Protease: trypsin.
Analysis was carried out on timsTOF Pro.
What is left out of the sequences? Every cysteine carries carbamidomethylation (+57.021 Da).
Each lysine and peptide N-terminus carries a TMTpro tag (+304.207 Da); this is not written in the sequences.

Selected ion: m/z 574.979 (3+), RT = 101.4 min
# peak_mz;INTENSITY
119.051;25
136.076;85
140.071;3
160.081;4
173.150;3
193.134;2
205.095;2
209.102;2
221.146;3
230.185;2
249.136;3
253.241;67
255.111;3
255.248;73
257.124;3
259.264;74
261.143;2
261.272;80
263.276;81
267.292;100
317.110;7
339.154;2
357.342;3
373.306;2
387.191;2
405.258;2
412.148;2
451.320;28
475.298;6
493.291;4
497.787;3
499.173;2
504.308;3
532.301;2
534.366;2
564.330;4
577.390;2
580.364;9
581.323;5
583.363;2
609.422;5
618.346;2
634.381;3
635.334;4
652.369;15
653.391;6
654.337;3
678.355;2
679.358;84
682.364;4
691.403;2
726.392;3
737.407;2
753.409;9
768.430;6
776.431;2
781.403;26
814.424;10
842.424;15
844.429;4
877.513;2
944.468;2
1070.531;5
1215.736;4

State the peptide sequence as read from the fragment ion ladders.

Precursor m/z 574.979, charge 3+, neutral mass 1721.915 Da.

y series, read from the C-terminus, beginning at water plus a proton (19.018):
y1 451.320: +432.302 = K(+304.21)
y3 653.391: +202.071 = a gap (could be A + M, or D + S, in either order)
y4 768.430: +115.039 = D
Delta mass, final y ion to intact peptide (MH+): 954.49 = an unassigned stretch

b series (read from the N-terminus; start 1.007, a proton):
b2 493.291: +492.284 = a gap (could be G + M, or S + T, after taking off the terminal +304.21, in either order)
b3 564.330: +71.039 = A
b4 679.358: +115.028 = D
b5 842.424: +163.066 = Y
b7 1070.531: +228.107 = a gap (could be D + L/I, or E + V, or M + P, in either order)
From the final b ion to the full peptide (MH+, water subtracted): 634.38 = an unassigned stretch

Between the cleavages of b 842.424 and y 768.430, by the precursor mass: 113.08 = L/I

Partial sequence: {492.284}ADYLD{202.071}K. Read L as L or I.

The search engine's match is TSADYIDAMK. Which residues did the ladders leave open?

The gap of 492.284 is (+304.21)-TS, calculated 492.287.
The gap of 202.071 is AM, calculated 202.078.
Whole peptide: calculated 1721.916 Da, measured 1721.915.

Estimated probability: 0.99
Peak identities:
  451.320 y1
  653.391 y3
  768.430 y4
  493.291 b2
  564.330 b3
  679.358 b4
  842.424 b5
  1070.531 b7
  814.424 a5
  136.076 Imm-Y